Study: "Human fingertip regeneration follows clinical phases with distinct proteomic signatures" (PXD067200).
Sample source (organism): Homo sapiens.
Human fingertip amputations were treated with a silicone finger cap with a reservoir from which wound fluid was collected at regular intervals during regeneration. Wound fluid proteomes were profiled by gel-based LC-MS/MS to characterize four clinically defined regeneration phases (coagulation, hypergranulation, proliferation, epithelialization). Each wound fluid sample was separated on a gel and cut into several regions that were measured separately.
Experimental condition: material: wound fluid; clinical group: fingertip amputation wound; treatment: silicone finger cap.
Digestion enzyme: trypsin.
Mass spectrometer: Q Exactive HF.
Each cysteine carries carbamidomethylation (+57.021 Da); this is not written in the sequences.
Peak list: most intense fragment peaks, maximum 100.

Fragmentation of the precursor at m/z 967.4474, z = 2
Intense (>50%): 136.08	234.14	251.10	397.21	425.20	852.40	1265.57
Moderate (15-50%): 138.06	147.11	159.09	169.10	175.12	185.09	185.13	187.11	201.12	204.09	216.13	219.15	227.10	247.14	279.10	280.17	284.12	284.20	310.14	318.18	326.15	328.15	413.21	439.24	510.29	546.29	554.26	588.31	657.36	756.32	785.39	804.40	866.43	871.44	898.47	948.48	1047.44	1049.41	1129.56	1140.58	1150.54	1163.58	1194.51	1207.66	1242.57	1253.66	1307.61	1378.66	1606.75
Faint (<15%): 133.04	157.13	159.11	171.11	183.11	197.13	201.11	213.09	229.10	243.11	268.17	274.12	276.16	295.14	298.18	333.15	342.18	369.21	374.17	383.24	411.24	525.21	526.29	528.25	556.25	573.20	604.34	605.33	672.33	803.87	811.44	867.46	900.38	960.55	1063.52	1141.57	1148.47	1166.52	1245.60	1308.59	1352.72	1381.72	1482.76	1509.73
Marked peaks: y1 +K (147.11), y2 +S (234.14), y3 +Y (397.21), y4 +L (510.29), y5 +F (657.36), y8 +GSF (948.48), y10 +SD (1150.54), y11 +D (1265.57), y12 +L (1378.66), y14 +PM (1606.75), y14++ (803.87), y15++ +P (852.40), b3 +[Formyl]-TTP (328.15), b4 +P (425.20), b5 +M (556.25), y2-H2O (216.13), b2-H2O (213.09), b3-H2O (310.14), PPM internal (326.15), PML internal (342.18), PPML internal (439.24), PPMLD internal (554.26), imm. Y (136.08)
Call: [Formyl]-TTPPMLDSDGSFFLYSK
Assignment confidence: leaning, 75%
Alternatives: TT[Formyl]PPMLDSDGSFFLYSK (doubtful, 5%); T[Formyl]TPPMLDSDGSFFLYSK (doubtful, 5%)
Observed mass: 1932.880 Da